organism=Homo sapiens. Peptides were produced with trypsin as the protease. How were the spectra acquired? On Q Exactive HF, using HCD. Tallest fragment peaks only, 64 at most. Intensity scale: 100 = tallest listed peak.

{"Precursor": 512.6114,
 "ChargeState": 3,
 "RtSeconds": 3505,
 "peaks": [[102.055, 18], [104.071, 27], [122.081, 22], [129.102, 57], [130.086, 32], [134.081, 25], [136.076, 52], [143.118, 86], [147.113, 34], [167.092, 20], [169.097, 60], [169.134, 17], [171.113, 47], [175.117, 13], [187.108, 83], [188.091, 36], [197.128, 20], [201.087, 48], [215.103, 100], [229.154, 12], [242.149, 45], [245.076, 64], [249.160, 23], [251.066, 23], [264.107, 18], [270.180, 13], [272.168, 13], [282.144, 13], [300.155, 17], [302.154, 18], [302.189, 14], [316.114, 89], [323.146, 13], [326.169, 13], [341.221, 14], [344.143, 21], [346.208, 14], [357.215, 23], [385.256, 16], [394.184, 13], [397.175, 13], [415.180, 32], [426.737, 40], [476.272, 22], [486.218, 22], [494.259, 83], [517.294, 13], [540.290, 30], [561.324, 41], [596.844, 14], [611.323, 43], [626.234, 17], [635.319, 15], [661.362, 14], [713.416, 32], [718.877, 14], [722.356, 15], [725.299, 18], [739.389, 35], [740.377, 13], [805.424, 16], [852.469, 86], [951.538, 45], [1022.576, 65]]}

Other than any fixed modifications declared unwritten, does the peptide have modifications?
Yes, the peptide is modified: carbamidomethylation on H11.

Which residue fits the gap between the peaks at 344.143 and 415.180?
The two peaks differ by 71.037; this matches alanine (A), residue mass 71.037.

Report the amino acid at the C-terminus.
Lysine [K].

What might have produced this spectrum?
  VDEAVAVLQAH(cam)QAK - fairly confident

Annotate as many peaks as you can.
147.11 [y1 +K], 346.21 [y3 +QA], 540.29 [y4 +H(cam)], 611.32 [y5 +A], 739.39 [y6 +Q], 852.47 [y7 +L], 426.74 [y7 2+], 951.54 [y8 +V], 476.27 [y8 2+], 1022.58 [y9 +A], 561.32 [y10 2+ +V], 596.84 [y11 2+ +A], 661.36 [y12 2+ +E], 718.88 [y13 2+ +D], 215.10 [b2 +VD], 344.14 [b3 +E], 415.18 [b4 +A], 129.10 [y1-H2O], 130.09 [y1-NH3], 722.36 [y6-NH3], 397.18 [b4-H2O], 187.11 [a2], 242.15 [int AVA], 270.18 [int VAV], 282.14 [int EAV-H2O], 300.16 [int EAV], 316.11 [int DEA], 394.18 [int QAH(cam)], 102.06 [immonium E]